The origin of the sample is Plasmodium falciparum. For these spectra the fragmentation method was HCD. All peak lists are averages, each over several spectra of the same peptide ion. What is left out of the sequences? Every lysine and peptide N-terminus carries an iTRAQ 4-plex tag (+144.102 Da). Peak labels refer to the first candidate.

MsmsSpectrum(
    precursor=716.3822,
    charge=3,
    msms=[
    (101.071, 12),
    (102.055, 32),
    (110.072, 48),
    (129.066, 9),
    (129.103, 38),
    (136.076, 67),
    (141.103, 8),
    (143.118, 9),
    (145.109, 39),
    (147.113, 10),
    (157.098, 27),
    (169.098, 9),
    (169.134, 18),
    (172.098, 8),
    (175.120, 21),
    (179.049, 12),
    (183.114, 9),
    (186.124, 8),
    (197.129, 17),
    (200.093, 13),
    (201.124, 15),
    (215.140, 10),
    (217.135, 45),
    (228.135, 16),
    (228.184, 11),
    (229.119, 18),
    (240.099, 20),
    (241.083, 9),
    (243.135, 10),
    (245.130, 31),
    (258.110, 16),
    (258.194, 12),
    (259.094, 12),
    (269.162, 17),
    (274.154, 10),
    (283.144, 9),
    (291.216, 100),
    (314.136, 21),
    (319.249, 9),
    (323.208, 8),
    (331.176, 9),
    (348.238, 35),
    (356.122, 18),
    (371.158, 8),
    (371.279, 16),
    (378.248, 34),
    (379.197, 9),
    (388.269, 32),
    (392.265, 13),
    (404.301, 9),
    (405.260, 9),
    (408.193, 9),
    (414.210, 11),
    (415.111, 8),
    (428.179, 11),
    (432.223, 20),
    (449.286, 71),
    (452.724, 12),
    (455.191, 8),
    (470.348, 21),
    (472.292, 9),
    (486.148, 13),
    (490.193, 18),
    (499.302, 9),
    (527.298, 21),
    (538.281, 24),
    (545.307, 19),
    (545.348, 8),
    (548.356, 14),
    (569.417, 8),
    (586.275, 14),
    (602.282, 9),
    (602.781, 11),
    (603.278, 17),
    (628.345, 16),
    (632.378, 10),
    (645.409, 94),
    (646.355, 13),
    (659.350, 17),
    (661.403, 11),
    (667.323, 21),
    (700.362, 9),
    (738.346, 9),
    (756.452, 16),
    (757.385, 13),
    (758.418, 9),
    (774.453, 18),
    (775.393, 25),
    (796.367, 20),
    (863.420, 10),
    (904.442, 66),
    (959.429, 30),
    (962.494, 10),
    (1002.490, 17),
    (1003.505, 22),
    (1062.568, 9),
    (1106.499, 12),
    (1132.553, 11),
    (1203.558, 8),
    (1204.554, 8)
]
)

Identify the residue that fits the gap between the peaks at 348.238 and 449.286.
A gap of 101.048 fits threonine (T), residue mass 101.048.

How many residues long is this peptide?
Number of residues: 17.

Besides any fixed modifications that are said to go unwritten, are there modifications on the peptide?
No.

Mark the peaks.
y1 291.216, y5 645.409, y3 449.286, b7 904.442, cleaved tag 145.109, y2 348.238, imm E 102.055, b6 775.393, b8 1003.505, b4-H2O 527.298, b3 432.223, b4 545.307, y6 774.453, b5-H2O 628.345, y4 548.356, b5 646.355, b6-H2O 757.385, imm Q 101.071, b9 1132.553, b3-H2O 414.210, b1 274.154, y5++ 323.208

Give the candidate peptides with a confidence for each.
EASITEEVEQIEPVTGK (0.99)

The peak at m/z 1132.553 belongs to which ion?
Assignment for m/z 1132.553: b9, i.e. the first 9 residues (EASITEEVE), charge 1+.

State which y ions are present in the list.
y1, y2, y3, y4, y5 and y6.

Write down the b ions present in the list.
b1, b3, b4, b5, b6, b7, b8 and b9.